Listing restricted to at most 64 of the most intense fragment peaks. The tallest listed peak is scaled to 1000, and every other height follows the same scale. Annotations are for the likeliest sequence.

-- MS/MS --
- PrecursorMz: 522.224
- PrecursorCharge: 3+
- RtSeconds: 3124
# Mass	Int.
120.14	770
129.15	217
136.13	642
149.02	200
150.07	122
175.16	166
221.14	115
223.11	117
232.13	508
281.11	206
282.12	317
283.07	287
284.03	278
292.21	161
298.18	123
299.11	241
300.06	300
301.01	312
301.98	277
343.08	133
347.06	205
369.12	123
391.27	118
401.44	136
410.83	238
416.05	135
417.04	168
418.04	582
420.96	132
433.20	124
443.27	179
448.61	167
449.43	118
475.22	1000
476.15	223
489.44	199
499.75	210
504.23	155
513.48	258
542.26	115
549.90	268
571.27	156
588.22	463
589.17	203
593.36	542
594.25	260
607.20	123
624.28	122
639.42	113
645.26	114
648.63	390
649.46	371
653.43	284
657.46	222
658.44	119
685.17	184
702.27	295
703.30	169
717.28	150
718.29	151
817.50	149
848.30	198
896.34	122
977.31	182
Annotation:
* 175.16 = y1 +R
* 232.13 = y2 +G
* 347.06 = y3 +D
* 418.04 = y4 +A
* 475.22 = y5 +G
* 588.22 = y6 +L
* 717.28 = y7 +E
* 653.43 = y12(2+)
* 685.17 = b6
* 343.08 = b6(2+)
* 848.30 = b7 +Y
* 977.31 = b8 +E
* 489.44 = b8(2+)
* 571.27 = y6-NH3
* 136.13 = immonium Y
* 476.15 = y5 13C
* 589.17 = y6 13C
Possible sequences: {"C[Carbamidomethyl]VC[Carbamidomethyl]HAGYELGADGR": "firm"}
Modifications: carbamidomethylation on C1 and carbamidomethylation on C3
Formula: C63H97N21O22S2
Matched intensity: 36%
Cleavages seen: 9 of 13
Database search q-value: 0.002
From protein: Multiple epidermal growth factor-like domains protein 6 (Megf6, Q80V70)
Protein's organism: Mus musculus
Stretches of unproven order: C1-V2, C3-G6

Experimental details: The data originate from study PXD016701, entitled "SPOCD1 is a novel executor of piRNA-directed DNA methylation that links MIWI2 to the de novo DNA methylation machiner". Taxonomy: Mus musculus. Conditions of this sample: material: foetal testis; time: embryonic day 16.5; genotype: Spocd1 HA-tagged (Spocd1HA/+); treatment: benzonase; extract: anti-HA immunoprecipitation. The protein sample was treated with trypsin for digestion. Instrument and fragmentation method: Orbitrap Fusion Lumos, HCD. Fragment masses are of low resolution, good to about 0.5 m/z.